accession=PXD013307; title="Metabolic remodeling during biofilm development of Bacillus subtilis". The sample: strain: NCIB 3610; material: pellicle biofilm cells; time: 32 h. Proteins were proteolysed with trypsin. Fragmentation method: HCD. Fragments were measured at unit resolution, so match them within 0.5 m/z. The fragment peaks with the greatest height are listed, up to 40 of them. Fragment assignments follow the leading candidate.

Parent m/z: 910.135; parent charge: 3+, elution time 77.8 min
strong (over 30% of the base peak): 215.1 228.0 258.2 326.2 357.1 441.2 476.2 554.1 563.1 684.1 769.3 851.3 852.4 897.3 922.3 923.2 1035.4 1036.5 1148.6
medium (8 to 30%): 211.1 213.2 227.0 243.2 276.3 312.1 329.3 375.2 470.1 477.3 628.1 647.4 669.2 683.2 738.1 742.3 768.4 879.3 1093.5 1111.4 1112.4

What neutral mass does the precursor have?
M = (m/z − 1.00728) × 3 = 2727.383 Da.

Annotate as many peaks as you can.
b4++: 213.2
b2+: 215.1
b3+: 312.1
y3+: 375.2
y4+: 476.2
b7+: 768.4
y7+: 851.3
y7+ isotope: 852.4
b8+: 897.3
y8+: 922.3
y8+ isotope: 923.2
y9+: 1035.4
y9+ isotope: 1036.5
b10-H2O+: 1093.5
b10+: 1111.4
y10+: 1148.6

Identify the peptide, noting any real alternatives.
VDPIDDIETINLELILADMETVEK
Estimated confidence: almost certain

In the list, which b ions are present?
b2, b3, b4, b7, b8 and b10.

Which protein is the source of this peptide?
Ribosome-binding ATPase YchF (ychF, P37518), residues 119 to 142.

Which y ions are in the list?
y3, y4, y7, y8, y9 and y10.